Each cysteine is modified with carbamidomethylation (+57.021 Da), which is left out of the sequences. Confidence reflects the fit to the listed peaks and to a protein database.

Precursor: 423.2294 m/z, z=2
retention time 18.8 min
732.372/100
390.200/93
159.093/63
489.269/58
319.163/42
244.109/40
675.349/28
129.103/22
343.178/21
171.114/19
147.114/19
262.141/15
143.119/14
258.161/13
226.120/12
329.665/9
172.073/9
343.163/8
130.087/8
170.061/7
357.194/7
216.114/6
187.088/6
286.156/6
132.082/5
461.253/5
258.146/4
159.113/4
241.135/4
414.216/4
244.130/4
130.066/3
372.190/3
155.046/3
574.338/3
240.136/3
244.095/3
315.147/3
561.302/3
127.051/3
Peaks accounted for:
mz,ion
147.114,y_1
262.141,y_2
319.163,y_3
390.200,y_4
489.269,y_5
675.349,y_6
732.372,y_7
171.114,b_2
357.194,b_3
129.103,y_1-H2O
130.087,y_1-NH3
244.130,y_2-H2O
372.190,y_4-H2O
187.088,y_4-NH3^2+
329.665,y_6-NH3^2+
143.119,a_2
216.114,internal-GW-CO
244.095,internal-AGD
244.109,internal-GW
258.161,internal-WV-CO
286.156,internal-WV
343.163,internal-VAGD
343.178,internal-GWV
414.216,internal-GWVA
159.093,W immonium
Likeliest peptide: IGWVAGDK
Estimated confidence: 99%
Close rivals: n/a
Mods: none | Calculated monoisotopic mass: 844.4443 Da | Precursor error: -0.1 ppm | Share of listed intensity explained: 89% | Protein match: LL-diaminopimelate aminotransferase (dapC, Q1Q3U7)

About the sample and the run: Sampled organism(s): Candidatus Kuenenia stuttgartensis. Sample conditions: run type: fraction series; strain: CSTR1; material: cell extract; extract: size exclusion fraction F17 (0.5 mL); fraction: F17. Protein digestion was performed with trypsin. Tandem mass spectra were obtained on Orbitrap Fusion by means of HCD fragmentation.